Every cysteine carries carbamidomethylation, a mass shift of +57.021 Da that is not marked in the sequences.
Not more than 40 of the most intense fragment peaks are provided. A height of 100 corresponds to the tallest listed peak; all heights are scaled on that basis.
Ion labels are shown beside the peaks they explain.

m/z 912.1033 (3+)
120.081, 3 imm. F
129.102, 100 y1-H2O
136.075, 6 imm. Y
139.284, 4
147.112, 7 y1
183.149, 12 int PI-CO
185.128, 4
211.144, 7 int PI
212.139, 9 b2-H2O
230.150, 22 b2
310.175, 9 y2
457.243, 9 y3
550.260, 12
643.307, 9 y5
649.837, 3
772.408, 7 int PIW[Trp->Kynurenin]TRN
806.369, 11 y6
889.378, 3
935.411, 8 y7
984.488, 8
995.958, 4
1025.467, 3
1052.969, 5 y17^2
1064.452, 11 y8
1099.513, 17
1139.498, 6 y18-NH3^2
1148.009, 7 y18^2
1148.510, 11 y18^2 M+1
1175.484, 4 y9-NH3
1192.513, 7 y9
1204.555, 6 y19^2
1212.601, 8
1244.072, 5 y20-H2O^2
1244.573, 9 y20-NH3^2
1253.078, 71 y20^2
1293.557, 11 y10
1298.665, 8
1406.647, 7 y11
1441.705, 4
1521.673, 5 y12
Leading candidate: TKPIW[Trp->Kynurenin]TRNPDDITQEEYGEFYK
Confidence: good, 90%
Next best: none
Molecular formula: C123H180N30O41; Theoretical neutral mass: 2733.2922 Da; Error: -1.5 ppm; Matched intensity: 83%; Bond coverage: 15 of 21; Source protein: Heat shock protein HSP 90-beta (HSP90AB1, P08238); Residues the ladder does not order: T1-K2, T6-D10, G18-E19

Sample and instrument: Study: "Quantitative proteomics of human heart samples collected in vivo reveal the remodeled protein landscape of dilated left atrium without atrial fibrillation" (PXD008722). Taxon: Homo sapiens. Sample details: material: right atrium biopsy; clinical group: mitral valve regurgitation; fraction: 2. Proteins were subjected to digestion with trypsin. Note that the data were acquired on Q Exactive with HCD fragmentation.